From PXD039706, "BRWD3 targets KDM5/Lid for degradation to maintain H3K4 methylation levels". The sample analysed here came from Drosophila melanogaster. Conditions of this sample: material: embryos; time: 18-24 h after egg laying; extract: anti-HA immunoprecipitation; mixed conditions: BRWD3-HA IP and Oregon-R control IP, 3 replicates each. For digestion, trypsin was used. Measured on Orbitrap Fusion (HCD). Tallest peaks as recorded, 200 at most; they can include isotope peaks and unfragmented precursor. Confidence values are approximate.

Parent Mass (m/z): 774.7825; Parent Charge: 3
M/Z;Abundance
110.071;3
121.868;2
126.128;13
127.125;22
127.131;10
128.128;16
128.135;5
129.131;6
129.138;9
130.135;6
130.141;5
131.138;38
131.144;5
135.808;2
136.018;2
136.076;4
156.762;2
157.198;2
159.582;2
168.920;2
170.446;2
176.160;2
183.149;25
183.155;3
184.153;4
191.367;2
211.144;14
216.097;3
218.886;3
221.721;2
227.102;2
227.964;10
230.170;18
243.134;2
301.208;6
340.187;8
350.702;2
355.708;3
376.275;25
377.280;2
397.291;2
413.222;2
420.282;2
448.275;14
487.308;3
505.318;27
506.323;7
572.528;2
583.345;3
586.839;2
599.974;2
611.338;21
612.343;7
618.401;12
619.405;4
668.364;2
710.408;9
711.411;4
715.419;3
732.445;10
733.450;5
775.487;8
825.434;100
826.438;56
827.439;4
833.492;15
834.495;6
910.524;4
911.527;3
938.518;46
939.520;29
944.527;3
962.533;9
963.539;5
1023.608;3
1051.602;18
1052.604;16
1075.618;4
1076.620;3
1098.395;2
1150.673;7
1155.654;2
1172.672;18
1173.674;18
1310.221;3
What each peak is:
  126.128 reporter
  127.125 reporter
  127.131 reporter
  128.128 reporter
  128.135 reporter
  129.131 reporter
  129.138 reporter
  130.135 reporter
  130.141 reporter
  131.138 reporter
  131.144 reporter
  136.076 imm Y
  183.149 internal PL-CO
  184.153 internal PL-CO isotope
  211.144 internal PL
  216.097 internal TN
  230.170 intact tag
  243.134 internal LE
  301.208 b1+
  340.187 internal PLE
  376.275 y1+
  377.280 y1+ isotope
  420.282 a2+
  448.275 b2+
  487.308 y2-H2O+
  505.318 y2+
  506.323 y2+ isotope
  583.345 a3+
  586.839 y8++
  611.338 b3+
  612.343 b3+ isotope
  618.401 y3+
  619.405 y3+ isotope
  668.364 internal PLETNL
  710.408 b4+
  711.411 b4+ isotope
  715.419 y4-NH3+
  732.445 y4+
  733.450 y4+ isotope
  825.434 b5+
  826.438 b5+ isotope
  827.439 b5+ 2nd isotope
  833.492 y5+
  834.495 y5+ isotope
  910.524 a6+
  911.527 a6+ isotope
  938.518 b6+
  939.520 b6+ isotope
  944.527 y6-H2O+
  962.533 y6+
  963.539 y6+ isotope
  1023.608 a7+
  1051.602 b7+
  1052.604 b7+ isotope
  1075.618 y7+
  1076.620 y7+ isotope
  1150.673 b8+
  1155.654 y8-NH3+
  1172.672 y8+
  1173.674 y8+ isotope
Potential peptides:
* (+229.16)-AFYVDLLVPLETNLEK(+229.16) (0.99)
Modifications: a TMT 6/10/11-plex tag on the N-terminus and a TMT 6/10/11-plex tag on K16 | Molecular formula: C104[13C]8H178N20[15N]2O30 | Theoretical neutral mass: 2321.3288 Da | Precursor error: -1.4 ppm | Matched intensity: 92% | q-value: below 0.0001 | Observed mass: 2321.326 Da | Order taken from the database: none